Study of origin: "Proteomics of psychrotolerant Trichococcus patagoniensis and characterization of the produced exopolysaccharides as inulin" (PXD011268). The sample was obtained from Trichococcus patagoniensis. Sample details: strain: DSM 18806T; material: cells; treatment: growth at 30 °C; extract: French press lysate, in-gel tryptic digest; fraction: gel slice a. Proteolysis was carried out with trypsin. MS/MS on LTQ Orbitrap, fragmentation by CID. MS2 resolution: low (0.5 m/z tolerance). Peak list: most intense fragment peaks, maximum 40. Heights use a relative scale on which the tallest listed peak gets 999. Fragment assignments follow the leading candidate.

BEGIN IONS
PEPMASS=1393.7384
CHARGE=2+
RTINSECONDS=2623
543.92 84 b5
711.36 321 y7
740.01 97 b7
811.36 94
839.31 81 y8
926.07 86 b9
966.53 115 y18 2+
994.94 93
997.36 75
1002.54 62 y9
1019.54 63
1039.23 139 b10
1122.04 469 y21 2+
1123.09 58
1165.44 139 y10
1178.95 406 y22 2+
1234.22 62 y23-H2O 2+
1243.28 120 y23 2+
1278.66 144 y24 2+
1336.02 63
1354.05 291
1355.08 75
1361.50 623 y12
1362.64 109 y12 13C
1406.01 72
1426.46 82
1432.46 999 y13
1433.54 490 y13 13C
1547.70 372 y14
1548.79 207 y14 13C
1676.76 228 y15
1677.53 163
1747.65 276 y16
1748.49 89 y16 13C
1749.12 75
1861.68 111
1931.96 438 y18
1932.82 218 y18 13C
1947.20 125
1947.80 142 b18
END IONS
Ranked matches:
#1 MVAELPVDALAEDAPVYYKPTAVPAR | 99%
Modified residues: none | Molecular formula: C127H200N30O38S | Calculated mass: 2785.4361 Da | Bonds covered: 16 of 25 | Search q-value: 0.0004 | From protein: Phosphoribosylformylglycinamidine synthase subunit PurL (purL, A0A2T5IIH5) | Location: 367-392 | Organism: Trichococcus patagoniensis | Measured neutral mass: 2785.462 Da | Order not fixed by the main ion series: M1-V2, P6-V7, P15-V16, P20-R26